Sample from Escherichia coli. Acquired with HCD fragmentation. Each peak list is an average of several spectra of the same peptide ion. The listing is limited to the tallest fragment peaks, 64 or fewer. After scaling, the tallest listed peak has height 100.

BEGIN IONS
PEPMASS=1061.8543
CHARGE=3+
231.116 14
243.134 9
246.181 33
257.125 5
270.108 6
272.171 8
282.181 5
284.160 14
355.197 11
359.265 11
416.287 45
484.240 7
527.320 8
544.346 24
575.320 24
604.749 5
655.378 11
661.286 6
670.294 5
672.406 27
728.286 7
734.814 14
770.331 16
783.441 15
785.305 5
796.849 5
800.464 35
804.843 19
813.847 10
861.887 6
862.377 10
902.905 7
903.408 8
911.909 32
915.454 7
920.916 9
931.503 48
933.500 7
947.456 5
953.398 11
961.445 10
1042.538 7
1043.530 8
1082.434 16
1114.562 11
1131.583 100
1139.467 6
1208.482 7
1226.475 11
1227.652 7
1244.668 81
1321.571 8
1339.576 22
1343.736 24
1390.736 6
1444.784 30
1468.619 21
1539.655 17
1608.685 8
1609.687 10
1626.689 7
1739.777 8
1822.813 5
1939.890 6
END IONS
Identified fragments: y2 +VK 246.181; y3 +L 359.265; y4 +G 416.287; y5 +Q 544.346; y6 +Q 672.406; y7 +Q 800.464; y8 +M 931.503; y10 +AE 1131.583; y11 +L 1244.668; y12 +V 1343.736; y13 +T 1444.784; b2 +VM 231.116; b7 728.286; b8 +G 785.305; b10 +PA 953.398; b11 +E 1082.434; b12 +G 1139.467; b14 +SI 1339.576; b14^2+ 670.294; b15 +E 1468.619; b15^2+ 734.814; b16 +A 1539.655; b16^2+ 770.331; b17 +S 1626.689; b17^2+ 813.847; b18 +L 1739.777; b19^2+ +T 920.916; b20 +V 1939.890; y5-17 527.320; y6-17 655.378; y7-17 783.441; y9-18 1042.538; y10-17 1114.562; b13-18 1208.482; b13-18^2+ 604.749; b14-18 1321.571; b14-18^2+ 661.286; b17-18 1608.685; b17-18^2+ 804.843; b19-18 1822.813; b19-18^2+ 911.909; b20-18^2+ 961.445; internal-IE 243.134; internal-QQ 257.125; y9-18 iso1 1043.530; b17-18 iso1 1609.687
Proposed sequence: VMMGDGHGPAEGSIEASLTVLAEMQQQGLVK
How sure: 0.99
Could also be: -
Backbone bonds with an ion: 21 of 30
Species: Escherichia coli